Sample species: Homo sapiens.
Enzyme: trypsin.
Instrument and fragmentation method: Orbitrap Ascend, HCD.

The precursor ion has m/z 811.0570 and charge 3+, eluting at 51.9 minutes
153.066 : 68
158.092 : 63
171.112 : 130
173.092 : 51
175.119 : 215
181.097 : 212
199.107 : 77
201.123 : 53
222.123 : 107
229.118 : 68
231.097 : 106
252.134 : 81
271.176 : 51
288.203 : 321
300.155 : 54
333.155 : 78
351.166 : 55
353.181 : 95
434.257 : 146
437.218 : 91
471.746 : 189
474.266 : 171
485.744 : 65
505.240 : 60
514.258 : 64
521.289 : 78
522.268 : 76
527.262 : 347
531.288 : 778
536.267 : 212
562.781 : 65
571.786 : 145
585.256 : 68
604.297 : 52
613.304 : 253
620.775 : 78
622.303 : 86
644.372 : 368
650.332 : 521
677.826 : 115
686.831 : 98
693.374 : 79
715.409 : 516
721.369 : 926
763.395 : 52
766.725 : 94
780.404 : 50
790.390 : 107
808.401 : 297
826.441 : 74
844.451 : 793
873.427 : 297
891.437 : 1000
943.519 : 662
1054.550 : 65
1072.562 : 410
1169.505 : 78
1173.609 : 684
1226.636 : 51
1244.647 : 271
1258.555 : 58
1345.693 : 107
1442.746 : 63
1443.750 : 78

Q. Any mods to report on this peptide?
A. Yes, the peptide bears a TMTpro tag on the N-terminus and phosphorylation on T6.

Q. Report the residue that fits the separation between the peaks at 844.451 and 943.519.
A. The distance between the peaks is 99.068, which fits the residue mass of valine (V), 99.068.

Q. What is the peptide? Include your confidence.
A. (+304.21)-ESEAST(+79.97)PTATEVEALGGELR [0.98]

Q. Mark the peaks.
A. 891.44 is b6-H3PO4, 721.37 is b4, 844.45 is y8, 531.29 is y5, 1173.61 is y11, 943.52 is y9, 650.33 is b3, 715.41 is y7, 1072.56 is y10, 644.37 is y6, 288.20 is y2, 808.40 is b5, 1244.65 is y12, 175.12 is y1, 181.10 is PT-H2O internal, 474.27 is y4, 434.26 is b1, 171.11 is LG internal, 790.39 is b5-H2O, 1345.69 is y13, 231.10 is TE internal, 693.37 is a4, 1169.51 is b8-H2O, 1443.75 is y14 isotope, 521.29 is b2, 199.11 is PT internal, 826.44 is y8-H2O, 229.12 is EV internal, 1054.55 is y10-H2O, 514.26 is y5-NH3, 1442.75 is y14, 158.09 is y1-NH3, 1258.56 is b9, 300.16 is VEA internal, 201.12 is EV-CO internal, 763.40 is y15-H3PO4++, 1226.64 is y12-H2O, 173.09 is TA internal, 271.18 is y2-NH3, 780.40 is a5

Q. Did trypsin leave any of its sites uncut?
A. None.

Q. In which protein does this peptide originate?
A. FERM domain-containing protein 5 (FRMD5, Q7Z6J6), residues 461 to 480.

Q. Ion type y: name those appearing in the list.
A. y1, y2, y4, y5, y6, y7, y8, y9, y10, y11, y12, y13 and y14.

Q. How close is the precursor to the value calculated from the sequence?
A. m/z (calc) = 811.0569; error = +0.2 ppm.